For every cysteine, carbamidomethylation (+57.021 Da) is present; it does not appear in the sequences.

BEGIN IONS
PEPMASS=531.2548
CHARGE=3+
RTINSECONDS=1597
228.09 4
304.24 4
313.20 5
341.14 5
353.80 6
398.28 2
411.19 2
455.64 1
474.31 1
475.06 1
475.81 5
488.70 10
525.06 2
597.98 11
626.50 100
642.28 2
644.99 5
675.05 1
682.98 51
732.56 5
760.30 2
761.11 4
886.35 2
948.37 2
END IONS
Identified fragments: 304.24: y2, 353.80: y5²⁺, 475.81: y7²⁺, 597.98: y9²⁺, 626.50: y10²⁺, 682.98: y11²⁺, 732.56: y12²⁺, 488.70: y12³⁺, 761.11: y13²⁺, 228.09: b3, 341.14: b4, 642.28: b7, 886.35: b9, 644.99: b12²⁺
Match: AGVLGMLEDMRDER
P(correct): 0.99
Could also be: none found
PTMs: none | Calculated monoisotopic mass: 1590.7494 Da | Error: -4.3 ppm | Share of listed intensity explained: 92% | Measured neutral mass: 1590.743 Da | Stretches of unproven order: M6-L7, E8-D9, M10-D12, E13-R14

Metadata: The specimen is from Doryteuthis pealeii. Digestion protease: trypsin. Fragmentation was carried out by CID, with LTQ Orbitrap as the instrument. Fragments were measured at unit resolution, so match them within 0.5 m/z.